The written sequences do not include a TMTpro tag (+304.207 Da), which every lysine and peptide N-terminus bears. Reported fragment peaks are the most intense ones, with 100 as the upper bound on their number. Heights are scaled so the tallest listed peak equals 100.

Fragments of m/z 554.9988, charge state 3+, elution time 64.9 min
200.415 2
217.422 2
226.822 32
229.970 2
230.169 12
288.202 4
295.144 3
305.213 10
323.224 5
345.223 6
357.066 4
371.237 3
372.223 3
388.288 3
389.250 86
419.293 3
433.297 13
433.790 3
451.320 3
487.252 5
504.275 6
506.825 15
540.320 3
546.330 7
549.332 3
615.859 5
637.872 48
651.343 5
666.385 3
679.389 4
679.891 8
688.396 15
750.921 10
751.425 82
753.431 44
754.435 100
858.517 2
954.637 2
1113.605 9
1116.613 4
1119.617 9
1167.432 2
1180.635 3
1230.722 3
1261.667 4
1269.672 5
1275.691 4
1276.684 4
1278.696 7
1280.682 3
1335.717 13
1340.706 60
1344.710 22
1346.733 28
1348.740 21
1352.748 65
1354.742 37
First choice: QKFFDTLR
ID confidence: 99%
Runners-up: none close
Modified residues: only the fixed ones | Share of listed intensity explained: 27% | Protein match: PhoD-like phosphatase metallophosphatase domain-containing protein (Bd2384, Q6MKK4) | Residues: 267-274 | Taxon: Bdellovibrio bacteriovorus | Observed mass: 1661.975 Da | Stretches of unproven order: L7-R8
Fragment annotation:
288.202  y2
305.213  intact tag
371.237  y3-H2O
372.223  y3-NH3
389.250  y3
433.297  b2²⁺
487.252  y4-NH3
504.275  y4
506.825  b3²⁺
615.859  y7²⁺
637.872  b5²⁺
651.343  y5
679.389  b6-H2O²⁺
679.891  b6-NH3²⁺
688.396  b6²⁺
1230.722  y7

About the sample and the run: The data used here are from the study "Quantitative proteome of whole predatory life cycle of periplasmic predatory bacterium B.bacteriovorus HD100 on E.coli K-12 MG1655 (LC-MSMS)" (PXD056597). The sample material stems from Bdellovibrio bacteriovorus HD100. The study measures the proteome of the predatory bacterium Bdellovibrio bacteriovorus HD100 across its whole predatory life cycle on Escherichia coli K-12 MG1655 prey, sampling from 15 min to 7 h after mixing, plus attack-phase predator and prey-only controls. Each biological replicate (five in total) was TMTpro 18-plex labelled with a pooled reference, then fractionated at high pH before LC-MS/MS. The sample: strain: HD100 and K-12 MG1655; material: cell pellet; genotype: wild type; medium: Ca/HEPES buffer. The proteins were cleaved with trypsin. The instrument was Orbitrap Fusion Lumos.